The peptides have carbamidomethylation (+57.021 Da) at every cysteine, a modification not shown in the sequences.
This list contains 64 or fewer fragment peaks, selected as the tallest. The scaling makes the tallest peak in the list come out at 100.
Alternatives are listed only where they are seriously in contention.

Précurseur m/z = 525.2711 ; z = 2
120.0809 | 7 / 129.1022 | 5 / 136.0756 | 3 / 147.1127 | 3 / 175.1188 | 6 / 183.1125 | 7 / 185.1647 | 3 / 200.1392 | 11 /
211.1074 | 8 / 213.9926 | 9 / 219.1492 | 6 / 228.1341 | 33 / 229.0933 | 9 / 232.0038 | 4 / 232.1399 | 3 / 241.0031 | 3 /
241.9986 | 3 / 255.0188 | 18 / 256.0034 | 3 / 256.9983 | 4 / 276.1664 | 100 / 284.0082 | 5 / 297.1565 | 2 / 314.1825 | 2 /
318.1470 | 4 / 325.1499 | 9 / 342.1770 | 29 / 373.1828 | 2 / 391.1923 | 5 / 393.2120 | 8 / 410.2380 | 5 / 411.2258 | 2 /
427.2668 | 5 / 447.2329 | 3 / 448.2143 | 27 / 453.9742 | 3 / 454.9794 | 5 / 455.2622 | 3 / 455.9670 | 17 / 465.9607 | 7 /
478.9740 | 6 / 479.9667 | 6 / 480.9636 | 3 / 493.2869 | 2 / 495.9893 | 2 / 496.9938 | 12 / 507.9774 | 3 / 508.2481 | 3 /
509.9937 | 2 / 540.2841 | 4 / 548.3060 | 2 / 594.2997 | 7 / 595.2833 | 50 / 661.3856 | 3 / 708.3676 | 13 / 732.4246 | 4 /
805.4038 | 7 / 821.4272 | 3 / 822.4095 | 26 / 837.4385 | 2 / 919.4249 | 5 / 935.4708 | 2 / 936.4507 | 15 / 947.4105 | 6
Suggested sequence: INNLFGN[+0.9840]TR, probability 0.99
Calculated monoisotopic mass: 1048.5302 Da
Intensity explained: 63%
Species: Homo sapiens
Observed mass: 1048.528 Da
Fragment assignments: 175.1188 -> y(1), 276.1664 -> y(2), 391.1923 -> y(3), 448.2143 -> y(4), 595.2833 -> y(5), 708.3676 -> y(6), 822.4095 -> y(7), 936.4507 -> y(8), 228.1341 -> b(2), 342.1770 -> b(3), 455.2622 -> b(4), 373.1828 -> y(3)-H2O, 919.4249 -> y(8)-NH3, 211.1074 -> b(2)-NH3, 325.1499 -> b(3)-NH3, 200.1392 -> a(2), 314.1825 -> a(3), 427.2668 -> a(4), 229.0933 -> internal NN, 120.0809 -> Imm-F

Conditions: The sample was obtained from Homo sapiens. Enzymatic digestion was performed using trypsin. The fragments were produced by HCD.